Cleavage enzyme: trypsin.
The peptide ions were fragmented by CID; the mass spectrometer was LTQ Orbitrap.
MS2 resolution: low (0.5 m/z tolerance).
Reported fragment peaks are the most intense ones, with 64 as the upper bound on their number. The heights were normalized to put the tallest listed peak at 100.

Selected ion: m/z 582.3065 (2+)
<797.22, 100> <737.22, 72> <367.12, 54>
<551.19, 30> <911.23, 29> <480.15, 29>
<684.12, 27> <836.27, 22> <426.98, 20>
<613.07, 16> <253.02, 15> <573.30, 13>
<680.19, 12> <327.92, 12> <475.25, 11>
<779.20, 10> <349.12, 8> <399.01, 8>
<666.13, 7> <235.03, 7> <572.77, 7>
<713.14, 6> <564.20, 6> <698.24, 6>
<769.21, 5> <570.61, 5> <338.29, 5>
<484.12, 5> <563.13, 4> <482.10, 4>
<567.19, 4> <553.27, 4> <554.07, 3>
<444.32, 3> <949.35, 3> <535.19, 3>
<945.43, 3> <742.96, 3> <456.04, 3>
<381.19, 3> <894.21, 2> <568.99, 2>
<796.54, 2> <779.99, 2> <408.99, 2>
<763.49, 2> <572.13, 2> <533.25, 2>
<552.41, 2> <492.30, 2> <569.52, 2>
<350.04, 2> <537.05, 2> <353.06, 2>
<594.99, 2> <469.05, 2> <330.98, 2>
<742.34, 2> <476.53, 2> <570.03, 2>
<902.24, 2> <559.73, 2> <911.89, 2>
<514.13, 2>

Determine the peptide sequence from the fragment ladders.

Taking the precursor at m/z 582.3065 with its charge of 2+, we get a neutral mass of 1162.598 Da.

y fragments, read from the C-terminus, starting with one water and one proton (19.018):
y? 253.02: +234.00 = a gap of unknown composition
y? 367.12: +114.10 = N
y? 480.15: +113.03 = L/I
y? 551.19: +71.04 = A
y? 680.19: +129.00 = E
y? 737.22: +57.03 = G
y? 836.27: +99.05 = V
y? 949.35: +113.08 = L/I
The gap from the last y ion to the whole peptide (MH+) is 214.26, which corresponds to a gap, perhaps D + V, or L/I + T

b series, read from the N-terminus, starting from a proton (1.007):
b? 327.92: +326.91 = a gap of unknown composition
b? 426.98: +99.06 = V
b? 484.12: +57.14 = G
b? 613.07: +128.95 = E
b? 684.12: +71.05 = A
b? 797.22: +113.10 = L/I
b? 911.23: +114.01 = N
How far from the last b ion to MH+ minus water? 234.37 = a gap of unknown composition

Combined: <214.26>LVGEALN<234.00>. These steps give only the mass of each gap. Any L could be I.

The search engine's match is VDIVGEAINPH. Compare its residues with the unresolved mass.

The gap of 214.26 is VD, calculated 214.095.
The gap of 234.00 is PH, calculated 234.112.
Calculated mass 1162.598 Da; observed 1162.598 Da.

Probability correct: 0.99
Assigned peaks:
235.03  y2-H2O
253.02  y2
327.92  b3
349.12  y3-H2O
367.12  y3
408.99  b4-H2O
426.98  b4
475.25  y9^2+
480.15  y4
484.12  b5
551.19  y5
573.30  prec-H2O^2+
613.07  b6
666.13  b7-H2O
680.19  y6
684.12  b7
737.22  y7
779.20  b8-H2O
797.22  b8
836.27  y8
894.21  b9-NH3
911.23  b9
949.35  y9